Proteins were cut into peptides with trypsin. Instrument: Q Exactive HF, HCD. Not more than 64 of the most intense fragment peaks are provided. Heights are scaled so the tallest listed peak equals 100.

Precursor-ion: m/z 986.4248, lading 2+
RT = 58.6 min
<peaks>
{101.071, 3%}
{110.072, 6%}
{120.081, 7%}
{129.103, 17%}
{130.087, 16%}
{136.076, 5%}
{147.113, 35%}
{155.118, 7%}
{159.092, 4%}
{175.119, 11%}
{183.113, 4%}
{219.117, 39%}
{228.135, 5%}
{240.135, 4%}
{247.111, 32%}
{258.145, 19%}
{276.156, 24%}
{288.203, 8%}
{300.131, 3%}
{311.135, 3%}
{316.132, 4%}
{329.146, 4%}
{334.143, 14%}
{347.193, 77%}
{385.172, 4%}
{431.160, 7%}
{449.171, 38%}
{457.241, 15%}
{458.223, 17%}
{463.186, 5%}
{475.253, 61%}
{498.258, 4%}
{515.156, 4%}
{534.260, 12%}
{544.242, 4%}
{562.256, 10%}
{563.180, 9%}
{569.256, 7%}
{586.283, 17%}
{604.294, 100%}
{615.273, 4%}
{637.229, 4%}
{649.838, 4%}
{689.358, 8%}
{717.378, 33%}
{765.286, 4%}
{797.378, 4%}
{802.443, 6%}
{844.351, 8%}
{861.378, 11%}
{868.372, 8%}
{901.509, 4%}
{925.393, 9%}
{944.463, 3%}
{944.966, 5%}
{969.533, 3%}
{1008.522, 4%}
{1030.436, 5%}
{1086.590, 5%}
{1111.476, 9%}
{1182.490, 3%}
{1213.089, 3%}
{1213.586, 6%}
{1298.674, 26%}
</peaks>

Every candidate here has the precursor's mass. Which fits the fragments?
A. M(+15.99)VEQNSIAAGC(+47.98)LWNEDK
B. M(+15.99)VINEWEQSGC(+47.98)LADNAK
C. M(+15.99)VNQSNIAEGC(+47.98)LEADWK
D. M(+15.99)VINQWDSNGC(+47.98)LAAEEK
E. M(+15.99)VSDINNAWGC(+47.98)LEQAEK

Option: E; peptide: M(+15.99)VSDINNAWGC(+47.98)LEQAEK. b and y ions matched to peaks: 2 for A, 2 for B, 2 for C, 4 for D and 14 for E.

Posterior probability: 0.90
Matched peaks:
y1 147.113
y2 276.156
y3 347.193
y4 475.253
y5 604.294
y6 717.378
y7 868.372
y8 925.393
y9 1111.476
b2 247.111
b3 334.143
b4 449.171
b5 562.256
b8 861.378
y1-H2O 129.103
y1-NH3 130.087
y2-H2O 258.145
y4-H2O 457.241
y4-NH3 458.223
y5-H2O 586.283
b2-CH4SO 183.113
b3-H2O 316.132
b4-CH4SO 385.172
b4-H2O 431.160
b5-CH4SO 498.258
b5-H2O 544.242
b8-CH4SO 797.378
b8-NH3 844.351
b9-NH3 1030.436
a2 219.117
a5 534.260
int(IN) 228.135
int(NNA) 300.131
int(EQA-H2O) 311.135
int(EQA) 329.146
imm Q 101.071
imm W 159.092